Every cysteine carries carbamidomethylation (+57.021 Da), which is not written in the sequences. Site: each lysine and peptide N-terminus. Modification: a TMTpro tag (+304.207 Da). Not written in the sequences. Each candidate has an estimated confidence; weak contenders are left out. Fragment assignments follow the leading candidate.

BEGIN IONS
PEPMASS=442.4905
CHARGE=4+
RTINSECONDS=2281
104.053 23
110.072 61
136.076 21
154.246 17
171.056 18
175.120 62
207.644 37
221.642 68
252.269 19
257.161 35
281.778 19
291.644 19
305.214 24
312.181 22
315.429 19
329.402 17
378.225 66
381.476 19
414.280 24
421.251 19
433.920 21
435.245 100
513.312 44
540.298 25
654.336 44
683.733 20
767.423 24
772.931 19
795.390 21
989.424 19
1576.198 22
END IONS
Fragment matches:
175.120: y(1) +R
312.181: y(2) +H
540.298: y(4) +DL
654.336: y(5) +N
767.423: y(6) +I
221.642: b(1)²⁺ +H
513.312: b(2) +A
257.161: b(2)²⁺
378.225: b(4)²⁺ +LE
435.245: b(5)²⁺ +N
414.280: a(1)
104.053: imm. M
110.072: imm. H
305.214: whole tag
Peptide: HALENMINDLHR (0.99)
Chemical formula: C69[13C]7H124N22[15N]2O22S; Theoretical neutral mass: 1765.9218 Da; Share of listed intensity explained: 64%; Protein: Potassium channel subfamily T member 2 (Kcnt2, D3Z649); Protein positions: 175-186; Taxon: Mus musculus; Order taken from the database: L3-E4, D9-L10

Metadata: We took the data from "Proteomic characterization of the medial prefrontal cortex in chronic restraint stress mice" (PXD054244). Taxon: Mus musculus. Enzymatic digestion was performed using trypsin. Spectra from Orbitrap Fusion Lumos.